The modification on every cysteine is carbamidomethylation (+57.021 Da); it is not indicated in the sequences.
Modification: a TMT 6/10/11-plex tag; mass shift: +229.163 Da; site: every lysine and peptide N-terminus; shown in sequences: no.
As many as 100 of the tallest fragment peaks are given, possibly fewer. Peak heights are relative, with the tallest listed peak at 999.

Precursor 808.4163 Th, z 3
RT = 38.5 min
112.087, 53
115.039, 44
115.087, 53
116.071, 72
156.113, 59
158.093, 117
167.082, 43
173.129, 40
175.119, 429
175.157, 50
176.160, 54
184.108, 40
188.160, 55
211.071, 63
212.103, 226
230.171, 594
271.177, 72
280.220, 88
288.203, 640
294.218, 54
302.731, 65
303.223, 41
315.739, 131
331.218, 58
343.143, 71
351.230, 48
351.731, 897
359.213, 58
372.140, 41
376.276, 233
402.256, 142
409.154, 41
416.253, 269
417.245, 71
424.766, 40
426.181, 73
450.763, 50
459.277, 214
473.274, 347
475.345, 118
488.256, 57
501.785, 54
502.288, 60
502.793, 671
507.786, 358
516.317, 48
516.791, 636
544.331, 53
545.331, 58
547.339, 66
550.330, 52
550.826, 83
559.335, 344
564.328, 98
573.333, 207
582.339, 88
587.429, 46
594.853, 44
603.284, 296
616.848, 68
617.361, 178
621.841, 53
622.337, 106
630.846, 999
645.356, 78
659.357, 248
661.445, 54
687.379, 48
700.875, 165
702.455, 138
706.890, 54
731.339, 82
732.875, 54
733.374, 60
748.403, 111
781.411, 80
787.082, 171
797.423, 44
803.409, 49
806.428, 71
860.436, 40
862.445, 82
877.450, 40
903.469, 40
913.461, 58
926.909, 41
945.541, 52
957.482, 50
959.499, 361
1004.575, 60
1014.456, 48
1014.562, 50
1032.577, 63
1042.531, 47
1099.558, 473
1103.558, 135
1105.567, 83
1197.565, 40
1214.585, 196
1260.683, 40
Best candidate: KDENSIN[Deamidated]GM[Oxidation]PNMTVELR
Certainty: 99%
Mods: deamidation on N7 and oxidation on M9 | Monoisotopic mass: 2422.2238 Da | Precursor mass error: +1.4 ppm | Explained intensity: 63% | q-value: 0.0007 | Protein match: Glycogen debranching enzyme (Agl, F8VPN4) | Stretches of unproven order: none
Peak labels: 112.087 is imm R-17, 158.093 is y1-17, 175.119 is y1, 184.108 is internal PN-28, 212.103 is internal PN, 230.171 is tag ion, 271.177 is y2-17, 288.203 is y2, 294.218 is b1^2, 343.143 is internal PNM, 351.731 is b2^2, 416.253 is b3^2, 417.245 is y3, 473.274 is b4^2, 507.786 is b5-18^2, 516.317 is y4, 516.791 is b5^2, 564.328 is b6-18^2, 573.333 is b6^2, 587.429 is b1, 617.361 is y5, 621.841 is b7-18^2, 622.337 is b7-17^2, 630.846 is b7^2, 659.357 is b8^2, 702.455 is b2, 731.339 is y13-17^2, 732.875 is b9^2, 733.374 is b9^2 isotope, 748.403 is y6, 787.082 is prec-64^3, 862.445 is y7, 945.541 is b4, 959.499 is y8, 1004.575 is a5, 1014.562 is b5-18, 1032.577 is b5, 1042.531 is y9-64, 1099.558 is y10-64, 1214.585 is y11-64, 1260.683 is b7

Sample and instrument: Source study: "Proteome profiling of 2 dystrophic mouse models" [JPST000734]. Sample: Mus musculus. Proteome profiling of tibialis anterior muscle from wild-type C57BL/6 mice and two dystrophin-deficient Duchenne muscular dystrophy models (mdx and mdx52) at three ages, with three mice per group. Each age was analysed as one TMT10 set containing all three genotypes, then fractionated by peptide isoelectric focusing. Sample conditions: strain: C57BL/6 background; material: tibialis anterior muscle; health: mixed: healthy and Duchenne muscular dystrophy models; multiplexed genotypes: wild type, mdx, mdx52 (3 mice each); fraction: IEF fraction 25. Enzymatic digestion was performed using trypsin. Acquisition details: instrument Q Exactive, fragmentation HCD.